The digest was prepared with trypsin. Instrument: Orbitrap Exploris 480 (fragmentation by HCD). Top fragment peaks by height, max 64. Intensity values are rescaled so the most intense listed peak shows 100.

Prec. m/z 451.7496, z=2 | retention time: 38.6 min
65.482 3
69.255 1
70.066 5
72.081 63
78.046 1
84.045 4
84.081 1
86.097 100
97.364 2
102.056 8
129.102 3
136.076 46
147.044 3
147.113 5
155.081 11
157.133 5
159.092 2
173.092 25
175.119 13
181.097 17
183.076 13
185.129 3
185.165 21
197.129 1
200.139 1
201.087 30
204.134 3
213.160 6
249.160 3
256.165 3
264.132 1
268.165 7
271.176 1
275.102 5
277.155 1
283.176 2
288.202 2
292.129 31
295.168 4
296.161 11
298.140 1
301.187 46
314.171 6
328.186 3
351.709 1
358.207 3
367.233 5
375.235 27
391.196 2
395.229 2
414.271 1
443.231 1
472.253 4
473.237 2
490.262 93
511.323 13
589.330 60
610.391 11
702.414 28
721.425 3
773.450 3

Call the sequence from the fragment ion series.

Neutral precursor mass: 901.485 Da, from m/z 451.7496 at charge 2+.

With water plus a proton (19.018) as the starting point, the y ladder from the C-terminus reads:
y1 175.119: +156.101 = R
y2 288.202: +113.083 = L/I
y3 375.235: +87.033 = S
y4 490.262: +115.027 = D
y5 589.330: +99.068 = V
y6 702.414: +113.084 = L/I
y7 773.450: +71.036 = A
From the last y ion up to MH+: 129.04 = E

b-ion ladder, read starting at the N-terminus, from a single proton (1.007):
b2 201.087: +200.080 = possibly A + E, or C + P
b3 314.171: +113.084 = L/I

The peptide EALVDSLR is the match, with a theoretical mass of 901.487 Da. Caveat: nothing in these steps tells L from I.

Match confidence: near certain
Assignments: 175.119 y1; 288.202 y2; 375.235 y3; 490.262 y4; 589.330 y5; 295.168 y5++; 702.414 y6; 351.709 y6++; 773.450 y7; 201.087 b2; 314.171 b3; 271.176 y2-NH3; 358.207 y3-NH3; 472.253 y4-H2O; 473.237 y4-NH3; 183.076 b2-H2O; 296.161 b3-H2O; 395.229 b4-H2O; 102.056 a1; 173.092 a2; 157.133 internal AL-CO; 185.129 internal AL; 185.165 internal LV-CO; 213.160 internal LV; 328.186 internal LVD; 72.081 imm. V; 84.045 imm. E-H2O; 86.097 imm. L/I
Another precursor seems to contribute: YQVPLPGK, charge 2, m/z 451.26; its peaks: 147.113 y1; 204.134 y2; 292.129 b2; 301.187 y3; 391.196 b3; 414.271 y4; 511.323 y5; 610.391 y6